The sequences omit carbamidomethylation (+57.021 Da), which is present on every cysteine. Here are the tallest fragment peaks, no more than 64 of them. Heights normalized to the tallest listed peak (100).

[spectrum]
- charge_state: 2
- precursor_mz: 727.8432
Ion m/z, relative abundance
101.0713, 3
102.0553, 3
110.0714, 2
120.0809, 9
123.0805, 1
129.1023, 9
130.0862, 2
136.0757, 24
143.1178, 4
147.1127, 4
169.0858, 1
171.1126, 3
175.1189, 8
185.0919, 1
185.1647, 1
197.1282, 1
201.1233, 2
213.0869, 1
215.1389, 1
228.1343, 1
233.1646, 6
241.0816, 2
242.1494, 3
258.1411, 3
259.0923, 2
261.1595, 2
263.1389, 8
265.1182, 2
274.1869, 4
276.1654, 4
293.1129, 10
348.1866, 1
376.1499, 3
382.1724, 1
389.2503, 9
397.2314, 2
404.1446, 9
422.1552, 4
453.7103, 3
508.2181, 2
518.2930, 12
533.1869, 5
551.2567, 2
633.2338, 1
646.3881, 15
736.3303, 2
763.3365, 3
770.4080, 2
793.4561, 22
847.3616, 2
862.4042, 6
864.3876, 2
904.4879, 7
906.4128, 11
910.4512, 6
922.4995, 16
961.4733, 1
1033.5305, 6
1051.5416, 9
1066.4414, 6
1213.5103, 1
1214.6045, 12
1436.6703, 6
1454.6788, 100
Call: [Gln->pyro-Glu]-QEYEEFKELTR
Estimated confidence: very high
Modifications: cyclisation to pyroglutamate on the N-terminus
Formula: C65H95N15O23
Monoisotopic mass: 1453.6725 Da
Precursor mass error: -0.5 ppm
Backbone bonds with an ion: 9 of 10
Taxon: Homo sapiens
Neutral mass: 1453.672 Da
Residues the ladder does not order: Q1-E2
Labelled peaks: 101.0713 = Q immonium | 102.0553 = E immonium | 120.0809 = F immonium | 136.0757 = Y immonium | 175.1189 = y(1) | 197.1282 = int LT-H2O | 213.0869 = a(2) | 215.1389 = int LT | 241.0816 = b(2) | 259.0923 = int EE | 265.1182 = int EY-CO | 276.1654 = y(2) | 293.1129 = int EY | 376.1499 = a(3) | 389.2503 = y(3) | 397.2314 = y(6)++ | 404.1446 = b(3) | 422.1552 = int EYE | 518.2930 = y(4) | 533.1869 = b(4) | 646.3881 = y(5) | 793.4561 = y(6) | 904.4879 = y(7)-H2O | 922.4995 = y(7) | 1033.5305 = y(8)-H2O | 1051.5416 = y(8) | 1066.4414 = b(8) | 1214.6045 = y(9) | 1454.6788 = p

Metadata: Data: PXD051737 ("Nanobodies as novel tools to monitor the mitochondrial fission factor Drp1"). Source species: Homo sapiens. Experimental condition: strain: U2OS; material: cell lysate pull-down (bound fraction); extract: nanotrap immunoprecipitation. Digestion: trypsin. What were the spectra measured on? Q Exactive HF. Multiply charged fragments may be listed at their singly charged m/z, since the data were charge-deconvoluted.